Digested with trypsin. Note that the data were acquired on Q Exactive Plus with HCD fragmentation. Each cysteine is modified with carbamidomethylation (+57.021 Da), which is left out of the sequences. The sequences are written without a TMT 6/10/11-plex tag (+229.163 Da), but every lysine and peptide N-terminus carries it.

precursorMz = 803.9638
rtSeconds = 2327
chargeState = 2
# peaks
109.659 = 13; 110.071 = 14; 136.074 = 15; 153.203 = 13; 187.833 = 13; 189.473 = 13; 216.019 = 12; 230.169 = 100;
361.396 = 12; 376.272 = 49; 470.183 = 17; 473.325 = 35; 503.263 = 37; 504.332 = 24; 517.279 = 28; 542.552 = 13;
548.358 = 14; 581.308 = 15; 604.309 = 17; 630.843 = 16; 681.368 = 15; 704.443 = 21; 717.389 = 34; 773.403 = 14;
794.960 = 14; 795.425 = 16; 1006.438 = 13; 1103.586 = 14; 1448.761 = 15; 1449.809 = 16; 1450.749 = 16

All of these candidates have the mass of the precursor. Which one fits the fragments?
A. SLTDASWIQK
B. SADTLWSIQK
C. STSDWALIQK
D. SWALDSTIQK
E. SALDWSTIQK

Best fit: B
b and y ions that find a matching peak: 4 for A, 7 for B, 3 for C, 3 for D and 3 for E.

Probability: 99%
What each peak is: 230.169 = cleaved tag; 376.272 = y1; 503.263 = b3; 504.332 = y2; 604.309 = b4; 704.443 = y4; 717.389 = b5; 794.960 = parent-H2O++; 1103.586 = b8